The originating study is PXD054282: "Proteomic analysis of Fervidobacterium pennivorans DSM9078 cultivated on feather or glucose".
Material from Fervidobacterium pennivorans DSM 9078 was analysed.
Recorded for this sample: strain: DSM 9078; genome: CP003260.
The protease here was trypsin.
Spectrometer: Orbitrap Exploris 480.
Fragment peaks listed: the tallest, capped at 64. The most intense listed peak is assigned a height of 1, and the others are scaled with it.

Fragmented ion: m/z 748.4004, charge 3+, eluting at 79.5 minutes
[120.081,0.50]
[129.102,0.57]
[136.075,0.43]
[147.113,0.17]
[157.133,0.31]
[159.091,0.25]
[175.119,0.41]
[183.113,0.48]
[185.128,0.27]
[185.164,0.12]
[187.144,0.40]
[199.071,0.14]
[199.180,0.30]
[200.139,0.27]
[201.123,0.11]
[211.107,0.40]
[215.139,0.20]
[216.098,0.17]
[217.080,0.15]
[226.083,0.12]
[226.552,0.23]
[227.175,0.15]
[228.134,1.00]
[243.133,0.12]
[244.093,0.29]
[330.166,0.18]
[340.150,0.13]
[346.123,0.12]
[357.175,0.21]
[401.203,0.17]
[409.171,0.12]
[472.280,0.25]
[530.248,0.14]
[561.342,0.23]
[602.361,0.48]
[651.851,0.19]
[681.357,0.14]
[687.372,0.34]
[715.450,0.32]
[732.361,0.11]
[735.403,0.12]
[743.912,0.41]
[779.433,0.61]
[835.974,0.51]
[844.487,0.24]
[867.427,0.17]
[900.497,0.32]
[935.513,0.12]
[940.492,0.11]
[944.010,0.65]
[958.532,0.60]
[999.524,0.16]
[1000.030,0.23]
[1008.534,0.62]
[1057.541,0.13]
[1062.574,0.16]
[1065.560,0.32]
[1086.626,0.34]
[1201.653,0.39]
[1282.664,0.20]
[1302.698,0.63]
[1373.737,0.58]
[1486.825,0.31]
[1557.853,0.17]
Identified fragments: 175.119: y1 +R | 602.361: y5 | 715.450: y6 +I | 844.487: y7 +E | 958.532: y8 +N | 1086.626: y9 +K | 1201.653: y10 +D | 1302.698: y11 +T | 651.851: y11^2 | 1373.737: y12 +A | 687.372: y12^2 | 1486.825: y13 +L | 743.912: y13^2 | 1557.853: y14 +A | 779.433: y14^2 | 835.974: y15^2 +L | 900.497: y16^2 +E | 944.010: y17^2 +S | 1008.534: y18^2 +E | 1065.560: y19^2 +N | 228.134: b2 +LN | 357.175: b3 +E | 735.403: y13-NH3^2 | 999.524: y18-H2O^2 | 211.107: b2-NH3 | 340.150: b3-NH3 | 200.139: a2 | 157.133: int. LA-CO | 183.113: int. IS-H2O | 185.128: int. LA | 199.071: int. ES-H2O | 199.180: int. IL-CO | 201.123: int. IS | 215.139: int. EL-CO | 216.098: int. NE-CO | 217.080: int. ES | 226.083: int. NE-H2O | 227.175: int. IL | 243.133: int. EL | 244.093: int. NE | 330.166: int. SEL | 346.123: int. ESE | 401.203: int. SELA | 1000.030: y18-H2O^2 M+1
Matches: {"LNESELALATDKNEISNILR": "99%"}
Modified residues: none
Molecular formula: C95H163N27O35
Explained intensity: 76%
Cleavages seen: 16 of 19
Neutral mass: 2242.179 Da